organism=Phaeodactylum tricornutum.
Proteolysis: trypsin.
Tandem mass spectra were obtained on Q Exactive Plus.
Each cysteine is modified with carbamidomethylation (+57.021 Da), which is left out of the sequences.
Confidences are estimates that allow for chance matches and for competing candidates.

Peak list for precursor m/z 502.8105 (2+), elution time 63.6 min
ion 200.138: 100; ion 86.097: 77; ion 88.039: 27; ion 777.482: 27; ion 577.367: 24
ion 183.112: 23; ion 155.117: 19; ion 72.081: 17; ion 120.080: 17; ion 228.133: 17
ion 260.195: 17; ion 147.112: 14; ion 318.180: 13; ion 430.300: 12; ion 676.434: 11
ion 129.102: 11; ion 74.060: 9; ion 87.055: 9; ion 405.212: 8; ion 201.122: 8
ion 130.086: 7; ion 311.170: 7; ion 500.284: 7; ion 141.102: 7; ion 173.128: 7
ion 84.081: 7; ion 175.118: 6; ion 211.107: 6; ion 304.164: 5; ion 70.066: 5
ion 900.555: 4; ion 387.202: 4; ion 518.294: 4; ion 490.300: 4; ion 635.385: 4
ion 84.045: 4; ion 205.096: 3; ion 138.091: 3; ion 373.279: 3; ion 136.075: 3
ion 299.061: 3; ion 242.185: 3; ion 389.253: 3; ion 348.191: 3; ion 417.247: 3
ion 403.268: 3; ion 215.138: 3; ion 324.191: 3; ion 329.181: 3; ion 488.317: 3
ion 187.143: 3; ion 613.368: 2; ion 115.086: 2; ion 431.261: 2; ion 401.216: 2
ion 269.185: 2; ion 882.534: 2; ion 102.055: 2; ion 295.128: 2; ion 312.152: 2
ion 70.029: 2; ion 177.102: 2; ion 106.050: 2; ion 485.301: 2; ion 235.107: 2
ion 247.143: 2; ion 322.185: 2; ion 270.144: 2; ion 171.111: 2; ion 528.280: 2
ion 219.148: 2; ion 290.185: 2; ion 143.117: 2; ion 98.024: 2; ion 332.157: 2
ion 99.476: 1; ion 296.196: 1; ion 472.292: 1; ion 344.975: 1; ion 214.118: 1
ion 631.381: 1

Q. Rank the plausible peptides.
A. NLTVFGLLK
ID confidence: very strong
Other contenders: nothing close

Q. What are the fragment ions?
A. 72.081: imm(V); 74.060: imm(T); 84.081: imm(K-NH3); 86.097: imm(L/I); 87.055: a1; 120.080: imm(F); 129.102: y1-H2O; 130.086: y1-NH3; 143.117: GL-CO internal; 147.112: y1; 171.111: GL internal; 173.128: TV-CO internal; 177.102: FG-CO internal; 183.112: TV-H2O internal; 187.143: LT-CO internal; 200.138: a2; 201.122: TV internal; 205.096: FG internal; 211.107: b2-NH3; 215.138: LT internal; 219.148: VF-CO internal; 228.133: b2; 242.185: y2-H2O; 247.143: VF internal; 260.195: y2; 304.164: VFG internal; 311.170: b3-H2O; 312.152: b3-NH3; 318.180: FGL internal; 329.181: b3; 348.191: TVF internal; 373.279: y3; 405.212: TVFG internal; 417.247: VFGL internal; 430.300: y4; 431.261: FGLL internal; 577.367: y5; 676.434: y6; 777.482: y7